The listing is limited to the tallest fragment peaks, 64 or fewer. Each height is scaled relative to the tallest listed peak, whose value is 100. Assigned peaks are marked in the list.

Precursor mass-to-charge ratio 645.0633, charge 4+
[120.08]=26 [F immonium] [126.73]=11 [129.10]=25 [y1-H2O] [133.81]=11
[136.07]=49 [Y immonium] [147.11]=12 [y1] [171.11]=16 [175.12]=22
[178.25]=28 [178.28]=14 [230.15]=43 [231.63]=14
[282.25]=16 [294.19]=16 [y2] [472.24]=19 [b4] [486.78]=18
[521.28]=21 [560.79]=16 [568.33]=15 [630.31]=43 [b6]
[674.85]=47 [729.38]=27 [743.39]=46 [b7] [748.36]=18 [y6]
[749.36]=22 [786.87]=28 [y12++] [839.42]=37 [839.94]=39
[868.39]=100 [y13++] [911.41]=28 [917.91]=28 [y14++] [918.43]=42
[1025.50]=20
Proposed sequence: DKLN[Deamidated]SAIVYDRDFQYSYFGFK
Probability correct: 0.85
Molecular formula: C121H169N27O36
Bond coverage: 8 of 20
Precursor neutral mass: 2576.224 Da
Stretches of unproven order: D1-N4, S5-A6, D10-Y15, S16-G19

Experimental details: Proteins were cut into peptides with trypsin. Fragmentation type: HCD.